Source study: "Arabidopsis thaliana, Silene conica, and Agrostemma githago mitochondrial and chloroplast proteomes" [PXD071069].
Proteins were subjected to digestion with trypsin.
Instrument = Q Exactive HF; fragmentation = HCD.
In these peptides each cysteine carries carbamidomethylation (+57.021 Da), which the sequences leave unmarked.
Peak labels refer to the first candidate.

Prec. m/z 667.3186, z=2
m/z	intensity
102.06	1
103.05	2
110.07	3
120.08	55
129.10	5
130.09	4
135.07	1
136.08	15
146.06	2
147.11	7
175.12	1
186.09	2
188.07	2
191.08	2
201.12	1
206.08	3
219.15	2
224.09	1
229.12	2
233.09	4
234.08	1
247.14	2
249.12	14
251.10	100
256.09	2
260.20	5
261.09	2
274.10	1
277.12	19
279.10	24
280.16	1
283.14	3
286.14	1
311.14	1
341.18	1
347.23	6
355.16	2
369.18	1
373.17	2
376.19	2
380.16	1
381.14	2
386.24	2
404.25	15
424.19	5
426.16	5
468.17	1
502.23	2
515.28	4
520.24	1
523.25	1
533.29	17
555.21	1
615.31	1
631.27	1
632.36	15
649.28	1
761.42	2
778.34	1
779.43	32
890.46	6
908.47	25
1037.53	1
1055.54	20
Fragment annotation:
m/z 147.11: y1 +K
m/z 260.20: y2 +I
m/z 347.23: y3 +S
m/z 404.25: y4 +G
m/z 533.29: y5 +E
m/z 632.36: y6 +V
m/z 779.43: y7 +F
m/z 908.47: y8 +E
m/z 1055.54: y9 +F
m/z 279.10: b2 +DY
m/z 426.16: b3 +F
m/z 555.21: b4 +E
m/z 129.10: y1-H2O
m/z 130.09: y1-NH3
m/z 386.24: y4-H2O
m/z 515.28: y5-H2O
m/z 761.42: y7-H2O
m/z 890.46: y8-H2O
m/z 1037.53: y9-H2O
m/z 261.09: b2-H2O
m/z 251.10: a2
m/z 201.12: int. SI
m/z 219.15: int. FV-CO
m/z 229.12: int. VE
m/z 247.14: int. FV
m/z 249.12: int. FE-CO
m/z 256.09: int. EGS-H2O
m/z 274.10: int. EGS
m/z 277.12: int. FE
m/z 283.14: int. YF-CO
m/z 286.14: int. VEG
m/z 311.14: int. YF
m/z 373.17: int. VEGS
m/z 376.19: int. EFV
m/z 424.19: int. FEF
m/z 523.25: int. FEFV
m/z 102.06: imm E
m/z 120.08: imm F
m/z 136.08: imm Y
Candidate sequences:
#1 DYFEFVEGSIK (confident, 99%)
Modifications: none
Chemical formula: C63H88N12O20
Theoretical neutral mass: 1332.6238 Da
Precursor error: -0.9 ppm
Intensity explained: 91%
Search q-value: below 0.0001
Measured neutral mass: 1332.623 Da
Order taken from the database: D1-Y2